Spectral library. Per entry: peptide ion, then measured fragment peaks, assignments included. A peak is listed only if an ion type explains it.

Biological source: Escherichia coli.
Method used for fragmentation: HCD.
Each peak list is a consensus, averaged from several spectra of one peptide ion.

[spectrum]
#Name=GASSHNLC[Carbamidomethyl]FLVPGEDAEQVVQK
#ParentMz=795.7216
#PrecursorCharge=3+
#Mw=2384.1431
 ProductMz  INTENSITY annotation
--------------------------------
  1199.589     100.00       y11+
  1087.500      57.67       b10+
   974.414      46.61        b9+
  1186.566      33.28       b11+
   600.298      32.10      y11++
   827.349      26.00        b8+
  1102.536      18.74       y10+
   399.151      17.69 internal PGED
   667.315      14.59        b7+
   284.124      13.13 internal PGE
   801.446      12.56        y7+
   374.239      11.96        y3+
   258.145      11.30    y2-NH3+
   275.171      11.22        y2+
   916.472      10.97        y8+
   599.230       9.39 internal PGEDAE
  1045.519       8.89        y9+
   601.366       8.21        y5+
   554.231       8.11        b6+
   730.409       7.75        y6+
   257.160       7.28    y2-H2O+
   473.308       6.94        y4+
   487.711       6.84       b9++
  1059.505       6.80       a10+
   233.165       6.46 internal FL-CO
   470.188       6.35 internal PGEDA
  1158.570       4.87       a11+
   261.159       4.62 internal FL
   946.419       4.60        a9+
   799.354       4.19        a8+
   544.254       4.16      b10++
  1070.478       4.14   b10-NH3+
  1182.567       4.11   y11-NH3+
   809.334       4.09    b8-H2O+
  1298.654       3.79       y12+
   440.188       3.52        b5+
  1169.548       3.49   b11-NH3+
  1181.576       3.14   y11-H2O+
   308.106       2.98 internal C[Carbamidomethyl]F
   957.394       2.97    b9-NH3+
   280.111       2.86 internal C[Carbamidomethyl]F-CO
   639.320       2.82        a7+
   428.212       2.57 internal AEQV
Assignment confidence: secure, 99%

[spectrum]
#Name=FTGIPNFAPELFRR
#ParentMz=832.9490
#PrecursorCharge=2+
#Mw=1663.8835
 ProductMz  INTENSITY annotation
--------------------------------
   623.841     100.00      y10++
   288.136      57.55    b3-H2O+
  1246.677      53.25       y10+
  1229.650      44.68   y10-NH3+
   391.237      40.16        a4+
   175.120      38.38        y1+
   306.147      36.34        b3+
   824.445      27.82 precursor-NH3++
   120.082      23.98 F immonium
   823.948      18.11 precursor-H2O++
   249.125      18.09        b2+
   800.447      17.15    y6-NH3+
   615.329      15.07  y10-NH3++
   817.474      14.42        y6+
   212.104      13.85 internal PN
   143.119      13.44 internal GI-CO
   708.895      12.98      y12++
   359.173      10.56 internal PNF
   591.376      10.46        y4+
  1490.789       8.61       b13+
   888.513       8.45        y7+
   871.483       8.38    y7-NH3+
   221.130       8.13        a2+
   231.115       8.03    b2-H2O+
   759.420       7.51      y13++
   211.145       7.27 internal IP
   419.232       7.05        b4+
   183.150       6.75 internal IP-CO
   680.385       6.46      y11++
   171.114       6.35 internal GI
  1018.553       5.76    y8-NH3+
   643.357       5.29 internal PELFR
  1132.594       4.94    y9-NH3+
Assignment confidence: secure, 99%

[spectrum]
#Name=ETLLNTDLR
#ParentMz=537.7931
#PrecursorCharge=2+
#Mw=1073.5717
 ProductMz  INTENSITY annotation
--------------------------------
   288.203     100.00        y2+
   618.321      71.14        y5+
   731.404      59.18        y6+
   175.119      41.80        y1+
   213.087      34.74    b2-H2O+
   844.489      31.25        y7+
   601.295      19.64    y5-NH3+
   203.103      18.41        a2+
   231.097      17.31        b2+
   199.181      15.89 internal LL-CO
   504.277      15.75        y4+
   326.172      14.92    b3-H2O+
   102.055      10.19        a1+
   714.378       9.55    y6-NH3+
   216.098       8.87 internal NT
   227.175       8.45 internal LL
   228.134       7.53 internal LN
   158.092       7.48    y1-NH3+
   600.308       7.39    y5-H2O+
   271.177       7.23    y2-NH3+
   403.232       6.38        y3+
Assignment confidence: secure, 99%

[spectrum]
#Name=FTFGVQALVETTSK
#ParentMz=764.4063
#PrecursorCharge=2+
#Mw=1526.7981
 ProductMz  INTENSITY annotation
--------------------------------
   120.081     100.00 F immonium
   129.102      48.70    y1-H2O+
   976.532      31.25        y9+
   848.471      27.57        y8+
   221.128      22.85        a2+
  1132.622      21.56       y11+
   565.280      18.27        y5+
   249.123      18.05        b2+
   664.353      15.82        y6+
   777.431      15.11        y7+
   147.113      14.46        y1+
   231.113      14.10    b2-H2O+
   436.243      13.44        y4+
  1279.677      10.75       y12+
Assignment confidence: secure, 99%